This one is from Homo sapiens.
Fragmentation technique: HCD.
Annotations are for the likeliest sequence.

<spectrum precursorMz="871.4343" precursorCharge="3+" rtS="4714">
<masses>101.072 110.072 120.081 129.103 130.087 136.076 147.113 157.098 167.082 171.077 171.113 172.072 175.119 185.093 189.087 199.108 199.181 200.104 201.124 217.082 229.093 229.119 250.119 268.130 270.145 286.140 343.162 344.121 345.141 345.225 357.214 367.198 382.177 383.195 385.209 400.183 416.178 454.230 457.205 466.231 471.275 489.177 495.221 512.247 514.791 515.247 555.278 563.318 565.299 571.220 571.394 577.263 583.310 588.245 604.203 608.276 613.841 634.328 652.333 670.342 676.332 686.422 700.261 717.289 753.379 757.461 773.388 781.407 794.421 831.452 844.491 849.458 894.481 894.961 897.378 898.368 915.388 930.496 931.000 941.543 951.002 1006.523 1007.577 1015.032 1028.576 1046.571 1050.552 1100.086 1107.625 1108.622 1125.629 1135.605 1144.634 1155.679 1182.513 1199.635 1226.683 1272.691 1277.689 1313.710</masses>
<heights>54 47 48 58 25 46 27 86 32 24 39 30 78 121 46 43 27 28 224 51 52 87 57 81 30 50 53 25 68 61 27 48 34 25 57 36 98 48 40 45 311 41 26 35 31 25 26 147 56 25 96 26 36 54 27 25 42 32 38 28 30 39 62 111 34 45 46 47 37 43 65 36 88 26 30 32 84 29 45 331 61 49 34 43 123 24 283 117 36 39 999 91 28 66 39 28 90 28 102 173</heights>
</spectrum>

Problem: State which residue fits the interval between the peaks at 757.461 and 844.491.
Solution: Subtraction gives 87.030, which matches the residue mass of serine (S) (87.032).

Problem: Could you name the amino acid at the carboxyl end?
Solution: It is arginine (R).

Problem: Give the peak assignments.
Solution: 157.098 internal PS-CO, 167.082 internal PS-H2O, 171.077 internal ST-H2O, 171.113 internal LG, 172.072 internal NG, 175.119 y1, 185.093 internal PS, 189.087 internal ST, 199.108 internal PT, 201.124 a2, 229.093 internal NGG, 229.119 b2, 268.130 internal TPS-H2O, 286.140 internal TPS, 343.162 b3, 345.225 y3, 382.177 b4-H2O, 383.195 internal PTPS, 385.209 internal PSTV, 400.183 b4, 457.205 b5, 471.275 y9++, 514.791 y10++, 563.318 y11++, 571.220 b6-NH3, 571.394 y5, 583.310 internal PTPSTV, 588.245 b6, 613.841 y12++, 686.422 y6, 700.261 b7-NH3, 717.289 b7, 757.461 y7, 844.491 y8, 849.458 y17++, 897.378 b9-H2O, 898.368 b9-NH3, 915.388 b9, 941.543 y9, 1028.576 y10, 1107.625 y11-H2O, 1108.622 y11-H2O isotope, 1125.629 y11, 1182.513 b12-H2O, 1226.683 y12, 1313.710 y13

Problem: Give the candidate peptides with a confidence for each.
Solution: {"DINGGMEPTPSTVSTPSPSADLLGLR": "very strong"}

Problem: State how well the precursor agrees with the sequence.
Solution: Calc. m/z 871.4339, error +0.4 ppm.